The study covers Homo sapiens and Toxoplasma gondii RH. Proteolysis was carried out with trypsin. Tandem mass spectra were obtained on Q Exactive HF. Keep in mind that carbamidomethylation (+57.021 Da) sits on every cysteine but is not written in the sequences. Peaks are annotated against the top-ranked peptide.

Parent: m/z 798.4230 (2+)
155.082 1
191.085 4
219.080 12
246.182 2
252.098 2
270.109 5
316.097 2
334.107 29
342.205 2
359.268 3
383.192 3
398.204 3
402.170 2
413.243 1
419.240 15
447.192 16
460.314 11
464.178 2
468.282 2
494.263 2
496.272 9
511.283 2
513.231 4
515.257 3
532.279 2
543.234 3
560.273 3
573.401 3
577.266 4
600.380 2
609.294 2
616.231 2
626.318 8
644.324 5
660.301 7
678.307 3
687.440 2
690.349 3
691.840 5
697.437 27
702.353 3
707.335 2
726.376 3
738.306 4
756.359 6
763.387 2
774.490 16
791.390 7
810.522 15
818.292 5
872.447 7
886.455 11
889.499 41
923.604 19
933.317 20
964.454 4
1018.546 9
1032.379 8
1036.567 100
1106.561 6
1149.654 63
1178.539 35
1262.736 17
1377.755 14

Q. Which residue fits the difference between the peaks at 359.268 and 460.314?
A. The peaks are 101.046 apart, matching threonine (T) with residue mass 101.048.

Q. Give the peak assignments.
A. y(9) 1036.57; y(10) 1149.65; y(8) 889.50; b(3) 334.11; y(11) 1262.74; b(4) 447.19; y(12) 1377.76; b(2) 219.08; y(4) 460.31; b(3)-CH4SO 270.11; a(2) 191.09; b(4)-CH4SO 383.19; y(5) 573.40; b(5) 560.27; y(3) 359.27; b(3)-H2O 316.10; y(6) 687.44; a(5) 532.28; y(2) 246.18; int(DLL) 342.21; int(FDSN) 464.18; b(2)-CH4SO 155.08; int(ADLL) 413.24

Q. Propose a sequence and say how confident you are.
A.
1) M[+15.9949]ADLLFDSNLTLVK	confident

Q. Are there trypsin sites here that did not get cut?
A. It has none.

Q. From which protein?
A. Dense granule protein DG32 (BN1205_054660, B9Q183, Toxoplasma gondii), residues 168 to 181.